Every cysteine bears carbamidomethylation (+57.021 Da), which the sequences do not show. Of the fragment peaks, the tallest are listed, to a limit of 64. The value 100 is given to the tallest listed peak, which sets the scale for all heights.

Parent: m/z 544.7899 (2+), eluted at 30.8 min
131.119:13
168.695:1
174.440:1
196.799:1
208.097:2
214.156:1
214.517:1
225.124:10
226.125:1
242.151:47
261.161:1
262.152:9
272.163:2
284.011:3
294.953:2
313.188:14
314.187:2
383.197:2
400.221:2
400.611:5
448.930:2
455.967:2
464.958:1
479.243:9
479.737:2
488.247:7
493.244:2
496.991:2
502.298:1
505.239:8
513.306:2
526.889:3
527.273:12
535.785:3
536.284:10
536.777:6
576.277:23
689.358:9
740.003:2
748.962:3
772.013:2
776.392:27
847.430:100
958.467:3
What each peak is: [(262.152, "y2 +SR"), (505.239, "y4 +QD"), (576.277, "y5 +A"), (689.358, "y6 +L"), (776.392, "y7 +S"), (847.430, "y8 +A"), (488.247, "y9 2+ +Q"), (242.151, "b2 +LQ"), (313.188, "b3 +A"), (400.221, "b4 +S"), (513.306, "b5 +L"), (958.467, "y9-NH3"), (479.243, "y9-H2O 2+"), (479.737, "y9-NH3 2+"), (225.124, "b2-NH3"), (383.197, "b4-NH3"), (214.156, "a2"), (535.785, "p-H2O 2+"), (272.163, "ASL internal"), (226.125, "b2-NH3 isotope")]
Peptide: LQASLAQDSR - 0.99
Elemental formula: C44H77N15O17; Theoretical neutral mass: 1087.5622 Da; Precursor error: +2.8 ppm; Intensity explained: 78%; Bonds covered: 7 of 9; Source protein: Phospholipid-transporting ATPase ID (ATP8B2, P98198); Residues: 635-644; Observed mass: 1087.565 Da; Stretches of unproven order: Q7-D8, S9-R10

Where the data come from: In terms of species, the sample is from Homo sapiens. enzyme=trypsin. The peptide ions were fragmented by HCD.